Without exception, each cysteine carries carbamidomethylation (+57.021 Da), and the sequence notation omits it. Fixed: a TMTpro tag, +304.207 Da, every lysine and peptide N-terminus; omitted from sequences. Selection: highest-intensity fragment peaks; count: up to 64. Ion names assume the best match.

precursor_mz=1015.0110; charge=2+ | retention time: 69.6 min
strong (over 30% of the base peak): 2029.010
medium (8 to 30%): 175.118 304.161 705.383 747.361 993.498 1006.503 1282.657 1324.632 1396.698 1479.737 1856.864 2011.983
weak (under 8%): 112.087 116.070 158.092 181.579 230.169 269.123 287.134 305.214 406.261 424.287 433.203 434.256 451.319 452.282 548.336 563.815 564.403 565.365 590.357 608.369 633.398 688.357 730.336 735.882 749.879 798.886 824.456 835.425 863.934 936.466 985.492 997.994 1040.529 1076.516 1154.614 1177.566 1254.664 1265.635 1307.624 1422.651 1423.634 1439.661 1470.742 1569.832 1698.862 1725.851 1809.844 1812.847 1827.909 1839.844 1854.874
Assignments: 175.12 = y1; 304.16 = y2; 433.20 = y3; 747.36 = y6; 1076.52 = y9; 1177.57 = y10; 1324.63 = y11; 1439.66 = y12; 434.26 = b1; 590.36 = b2; 705.38 = b3; 1040.53 = b6; 1282.66 = b8; 1396.70 = b9; 1725.85 = b12; 158.09 = y1-NH3; 287.13 = y2-NH3; 730.34 = y6-NH3; 688.36 = b3-NH3; 835.43 = b4-NH3; 936.47 = b5-NH3; 1265.64 = b8-NH3; 1479.74 = b10-H2O; 406.26 = a1; 1254.66 = a8; 1006.50 = precursor-NH3(2+); 2029.01 = precursor; 112.09 = imm R-NH3; 305.21 = cleaved tag
Sequence: ERDFTSLENTVEER
Probability: 99%
Molecular formula: C79[13C]7H138N22[15N]2O32; Share of listed intensity explained: 65%; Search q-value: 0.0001; Protein: Cytoskeleton-associated protein 4 (Ckap4, Q8BMK4); Organism: Mus musculus; Precursor neutral mass: 2028.007 Da; Stretches of unproven order: L7-E8, T10-V11

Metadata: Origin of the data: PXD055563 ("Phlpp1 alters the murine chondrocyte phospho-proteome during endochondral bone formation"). Sample: Mus musculus. Sample details: material: chondrocytes; extract: total protein (unenriched); fraction: 10. Proteins were digested with trypsin. Instrument = Orbitrap Fusion Lumos.